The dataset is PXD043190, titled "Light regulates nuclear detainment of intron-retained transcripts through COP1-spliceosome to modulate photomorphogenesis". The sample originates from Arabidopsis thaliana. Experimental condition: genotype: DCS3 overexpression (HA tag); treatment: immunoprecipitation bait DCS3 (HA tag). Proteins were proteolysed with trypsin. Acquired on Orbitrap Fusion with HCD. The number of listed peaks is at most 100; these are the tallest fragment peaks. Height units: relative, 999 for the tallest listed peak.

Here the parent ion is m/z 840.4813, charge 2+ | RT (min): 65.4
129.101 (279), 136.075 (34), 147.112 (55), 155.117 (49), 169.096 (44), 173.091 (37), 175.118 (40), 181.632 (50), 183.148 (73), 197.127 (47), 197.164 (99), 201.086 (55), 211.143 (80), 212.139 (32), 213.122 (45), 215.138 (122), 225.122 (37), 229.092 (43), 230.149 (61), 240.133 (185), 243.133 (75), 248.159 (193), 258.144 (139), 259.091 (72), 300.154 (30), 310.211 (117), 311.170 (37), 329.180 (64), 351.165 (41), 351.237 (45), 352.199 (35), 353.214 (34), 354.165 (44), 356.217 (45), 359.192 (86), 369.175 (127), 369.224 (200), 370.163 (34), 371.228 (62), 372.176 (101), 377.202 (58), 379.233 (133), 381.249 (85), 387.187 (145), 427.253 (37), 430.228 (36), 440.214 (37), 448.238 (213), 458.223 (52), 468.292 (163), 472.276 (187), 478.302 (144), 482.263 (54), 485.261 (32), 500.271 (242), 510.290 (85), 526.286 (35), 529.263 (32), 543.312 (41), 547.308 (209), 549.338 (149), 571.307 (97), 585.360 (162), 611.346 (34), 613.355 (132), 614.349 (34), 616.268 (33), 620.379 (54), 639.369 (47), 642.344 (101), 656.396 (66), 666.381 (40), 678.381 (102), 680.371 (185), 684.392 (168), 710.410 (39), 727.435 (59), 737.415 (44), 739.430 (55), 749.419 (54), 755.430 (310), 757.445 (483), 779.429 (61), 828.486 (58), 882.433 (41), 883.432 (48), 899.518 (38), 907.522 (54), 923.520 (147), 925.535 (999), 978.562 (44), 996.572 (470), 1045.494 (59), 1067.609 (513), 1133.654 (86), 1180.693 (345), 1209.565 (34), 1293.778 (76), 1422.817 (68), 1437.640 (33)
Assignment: KEEILAAPAPIVAETK, probability 98%
Molecular formula: C76H130N18O24
Error: -1.5 ppm
Share of listed intensity explained: 78%
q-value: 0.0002
Source protein: Patellin-2 (PATL2, Q56ZI2)
Residues: 171-186
Organism: Arabidopsis thaliana
Annotation: {"y1-H2O": 129.101, "y1": 147.112, "internal AP": 169.096, "internal AE-CO": 173.091, "internal PI-CO": 183.148, "internal AE": 201.086, "internal PI": 211.143, "internal EI-CO": 215.138, "internal EI-H2O": 225.122, "a2": 230.149, "b2-H2O": 240.133, "internal EI": 243.133, "y2": 248.159, "b2": 258.144, "internal EE": 259.091, "internal VAE": 300.154, "internal PIV": 310.211, "internal AAPA": 311.170, "internal EEI-H2O": 354.165, "internal EIL": 356.217, "a3": 359.192, "b3-H2O": 369.175, "b3-NH3": 370.163, "internal EEI": 372.176, "y3": 377.202, "internal PAPI": 379.233, "internal APIV": 381.249, "b3": 387.187, "internal EILA": 427.253, "y4-H2O": 430.228, "y4": 448.238, "a4": 472.276, "internal PAPIV": 478.302, "b4-H2O": 482.263, "internal EEIL": 485.261, "b4": 500.271, "internal PIVAE": 510.290, "y5": 547.308, "internal PAPIVA": 549.338, "a5": 585.360, "b5": 613.355, "a6": 656.396, "b6-H2O": 666.381, "b6": 684.392, "a7": 727.435, "b7-H2O": 737.415, "y7-H2O": 739.430, "b7": 755.430, "y7": 757.445, "y8": 828.486, "y9-H2O": 907.522, "b9": 923.520, "y9": 925.535, "y10-H2O": 978.562, "y10": 996.572, "y11": 1067.609, "b11": 1133.654, "y12": 1180.693, "y13": 1293.778, "y14": 1422.817}